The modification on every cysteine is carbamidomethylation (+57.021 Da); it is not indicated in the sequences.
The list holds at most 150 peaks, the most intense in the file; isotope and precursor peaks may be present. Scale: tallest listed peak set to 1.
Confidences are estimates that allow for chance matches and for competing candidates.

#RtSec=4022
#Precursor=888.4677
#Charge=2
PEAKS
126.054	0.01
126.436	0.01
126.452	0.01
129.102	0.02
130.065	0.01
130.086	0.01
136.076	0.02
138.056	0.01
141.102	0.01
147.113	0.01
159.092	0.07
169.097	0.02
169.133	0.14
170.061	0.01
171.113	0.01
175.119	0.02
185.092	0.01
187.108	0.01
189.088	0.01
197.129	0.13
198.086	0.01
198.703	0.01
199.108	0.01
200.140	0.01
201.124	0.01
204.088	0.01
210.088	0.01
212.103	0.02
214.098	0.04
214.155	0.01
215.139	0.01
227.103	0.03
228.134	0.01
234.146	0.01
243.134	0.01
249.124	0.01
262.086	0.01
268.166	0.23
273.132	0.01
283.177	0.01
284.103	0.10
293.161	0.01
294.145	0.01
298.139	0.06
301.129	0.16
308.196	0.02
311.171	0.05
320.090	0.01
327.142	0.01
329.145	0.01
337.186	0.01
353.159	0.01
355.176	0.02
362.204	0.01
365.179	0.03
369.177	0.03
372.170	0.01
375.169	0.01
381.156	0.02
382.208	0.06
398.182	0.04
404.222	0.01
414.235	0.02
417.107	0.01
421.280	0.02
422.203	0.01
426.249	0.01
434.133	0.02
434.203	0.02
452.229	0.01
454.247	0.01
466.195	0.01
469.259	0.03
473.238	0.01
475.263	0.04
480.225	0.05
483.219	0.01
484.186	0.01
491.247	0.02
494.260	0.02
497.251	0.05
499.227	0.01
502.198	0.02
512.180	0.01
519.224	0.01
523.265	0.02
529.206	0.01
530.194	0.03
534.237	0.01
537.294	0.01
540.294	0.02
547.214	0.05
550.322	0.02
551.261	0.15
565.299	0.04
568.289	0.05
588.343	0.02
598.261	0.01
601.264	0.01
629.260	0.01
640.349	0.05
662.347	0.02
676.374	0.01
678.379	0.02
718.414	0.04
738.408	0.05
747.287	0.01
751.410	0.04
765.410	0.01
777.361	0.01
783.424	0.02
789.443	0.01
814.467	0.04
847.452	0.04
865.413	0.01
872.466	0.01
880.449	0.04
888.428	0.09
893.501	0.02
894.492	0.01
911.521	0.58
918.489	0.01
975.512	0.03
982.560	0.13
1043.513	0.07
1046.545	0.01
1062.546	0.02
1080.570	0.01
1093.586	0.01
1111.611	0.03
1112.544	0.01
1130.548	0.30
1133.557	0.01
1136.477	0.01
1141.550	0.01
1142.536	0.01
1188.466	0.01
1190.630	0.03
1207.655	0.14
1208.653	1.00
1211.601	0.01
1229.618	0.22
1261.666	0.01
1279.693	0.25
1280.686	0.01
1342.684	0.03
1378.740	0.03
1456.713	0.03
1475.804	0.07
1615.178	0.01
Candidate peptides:
* WNPVAPEAPPILEQSK, 99%
PTMs: none | Monoisotopic mass: 1774.9254 Da | Precursor mass error: -2.6 ppm | Share of listed intensity explained: 67% | Cleavages seen: 12 of 15 | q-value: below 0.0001 | Source protein: Uncharacterized protein (SMACR_03938, A0A8S8ZW21) | Residues: 1477-1492 | Neutral mass: 1774.921 Da | Order not shown by the fragments: W1-N2, P10-L12
Annotated peaks:
1208.653  y11
911.521  y8
1279.693  y12
268.166  internal PVA
301.129  b2
551.261  b5-NH3
169.133  internal PV-CO
197.129  internal PV
982.560  y9
284.103  b2-NH3
159.092  immonium W
1475.804  y14
382.208  internal NPVA
298.139  internal APE
480.225  b4-NH3
311.171  internal NPV
497.251  b4
738.408  y14^2+
568.289  b5
640.349  y12^2+
814.467  y7
565.299  internal PVAPEA
398.182  b3
1111.611  y10
469.259  a4
227.103  internal PE
369.177  internal APEA
129.102  y1-H2O
678.379  internal PPILEQ
491.247  y4
381.156  b3-NH3
550.322  internal PPILE
494.260  internal PVAPE
421.280  internal PPIL
540.294  a5
169.097  internal AP
212.103  internal NP
308.196  internal PPI
147.113  y1
243.134  internal LE
141.102  internal AP-CO
362.204  y3
234.146  y2
1280.686  y12 isotope
199.108  internal PE-CO
1093.586  y10-H2O
777.361  b7-NH3
894.492  y8-NH3
473.238  y4-H2O
171.113  internal VA
215.139  internal LE-CO
865.413  b8
130.086  y1-NH3
273.132  a2

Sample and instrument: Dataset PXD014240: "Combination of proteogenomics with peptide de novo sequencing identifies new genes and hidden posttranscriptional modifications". Sample: Sordaria macrospora. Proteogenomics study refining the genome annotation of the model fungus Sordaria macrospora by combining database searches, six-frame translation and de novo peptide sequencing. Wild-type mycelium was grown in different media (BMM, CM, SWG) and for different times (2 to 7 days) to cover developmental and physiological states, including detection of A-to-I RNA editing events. The peptides come from proteins digested with trypsin.